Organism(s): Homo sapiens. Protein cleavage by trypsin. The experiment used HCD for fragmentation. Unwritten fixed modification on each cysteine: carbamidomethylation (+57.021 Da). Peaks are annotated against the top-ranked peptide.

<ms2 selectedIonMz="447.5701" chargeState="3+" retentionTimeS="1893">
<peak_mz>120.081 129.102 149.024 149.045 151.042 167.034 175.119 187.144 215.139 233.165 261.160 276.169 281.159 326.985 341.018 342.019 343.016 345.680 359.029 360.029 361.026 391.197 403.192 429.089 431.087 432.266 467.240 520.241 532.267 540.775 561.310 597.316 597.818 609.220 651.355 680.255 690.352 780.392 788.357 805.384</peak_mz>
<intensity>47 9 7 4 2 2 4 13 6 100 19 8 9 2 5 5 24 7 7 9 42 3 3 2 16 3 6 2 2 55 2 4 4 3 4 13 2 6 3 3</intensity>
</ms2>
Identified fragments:
175.12: y1
276.17: y2
432.27: y3
561.31: y4
281.16: y4²⁺
690.35: y5
345.68: y5²⁺
805.38: y6
403.19: y6²⁺
467.24: y7²⁺
540.78: y8²⁺
597.32: y9²⁺
261.16: b2
651.36: b5
780.39: b6
788.36: y6-NH3
532.27: y8-NH3²⁺
233.17: a2
391.20: internal-FKD
520.24: internal-FKDE
120.08: immonium F
597.82: y9²⁺+i
Rank 1: FIFKDEERTR
Reliability: firm
Modified residues: none; Precursor mass error: +0.0 ppm; Intensity explained: 63%; Bonds covered: 9 of 9; Neutral mass: 1339.688 Da